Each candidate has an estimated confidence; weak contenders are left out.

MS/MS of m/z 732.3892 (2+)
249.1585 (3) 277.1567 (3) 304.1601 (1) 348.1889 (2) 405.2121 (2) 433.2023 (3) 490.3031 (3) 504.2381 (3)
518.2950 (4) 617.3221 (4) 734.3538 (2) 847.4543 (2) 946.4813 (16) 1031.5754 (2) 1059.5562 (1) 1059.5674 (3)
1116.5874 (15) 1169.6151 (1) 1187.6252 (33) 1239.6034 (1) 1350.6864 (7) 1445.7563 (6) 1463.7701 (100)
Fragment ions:
m/z 304.1601: y2+
m/z 433.2023: y3+
m/z 504.2381: y4+
m/z 617.3221: y5+
m/z 946.4813: y7+
m/z 1059.5674: y8+
m/z 1116.5874: y9+
m/z 1187.6252: y10+
m/z 1350.6864: y11+
m/z 277.1567: b2+
m/z 348.1889: b3+
m/z 405.2121: b4+
m/z 518.2950: b5+
m/z 847.4543: b7+
m/z 1031.5754: b9+
m/z 1169.6151: y10-H2O+
m/z 249.1585: a2+
m/z 490.3031: a5+
m/z 1463.7701: prec+
Potential peptides:
#1 LYAGLK(+86.04)DLAEER, high
Calculated monoisotopic mass: 1462.7668 Da
Explained intensity: 96%
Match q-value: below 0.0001
Source protein: Spectrin beta chain, non-erythrocytic 1 (Sptbn1, Q62261)
Position in protein: 1679-1690
Order taken from the database: K6-D7, E11-R12

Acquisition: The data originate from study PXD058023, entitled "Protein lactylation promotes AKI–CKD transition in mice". The biological source of the sample is Mus musculus. Recorded for this sample: material: kidney. Protease used: trypsin. Source instrument: timsTOF Pro. Where isotope peaks gave a fragment's charge, it was converted to its singly charged m/z.